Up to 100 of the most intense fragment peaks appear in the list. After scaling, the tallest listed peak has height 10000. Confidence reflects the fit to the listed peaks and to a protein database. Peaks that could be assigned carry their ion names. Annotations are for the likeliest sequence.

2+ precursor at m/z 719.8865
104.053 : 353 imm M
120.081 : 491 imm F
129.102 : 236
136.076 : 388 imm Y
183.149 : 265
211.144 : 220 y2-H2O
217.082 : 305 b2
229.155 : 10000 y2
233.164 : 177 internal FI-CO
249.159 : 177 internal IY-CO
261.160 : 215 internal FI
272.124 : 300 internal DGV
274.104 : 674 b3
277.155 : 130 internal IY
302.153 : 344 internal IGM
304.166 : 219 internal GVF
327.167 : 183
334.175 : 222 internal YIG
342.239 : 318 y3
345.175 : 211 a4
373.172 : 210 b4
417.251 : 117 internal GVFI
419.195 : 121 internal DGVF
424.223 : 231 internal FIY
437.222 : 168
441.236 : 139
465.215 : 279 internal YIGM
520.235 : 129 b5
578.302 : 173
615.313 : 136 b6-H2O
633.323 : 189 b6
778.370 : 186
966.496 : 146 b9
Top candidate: TDGVFIYIGMLPL - near certain, 99%
Modifications: none | Elemental formula: C69H107N13O18S | Calculated mass: 1437.7578 Da | Precursor error: +0.5 ppm | Share of listed intensity explained: 92% | Bonds covered: 8 of 12 | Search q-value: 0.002 | Precursor neutral mass: 1437.758 Da | Termini: one end was not made by the enzyme

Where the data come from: The origin of the sample is Bacillus subtilis subsp. subtilis str. 168. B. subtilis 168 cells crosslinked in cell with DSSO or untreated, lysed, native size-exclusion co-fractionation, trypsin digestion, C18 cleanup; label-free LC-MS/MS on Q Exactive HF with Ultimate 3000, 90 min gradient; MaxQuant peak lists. Experimental condition: strain: 168. The peptides come from proteins digested with trypsin.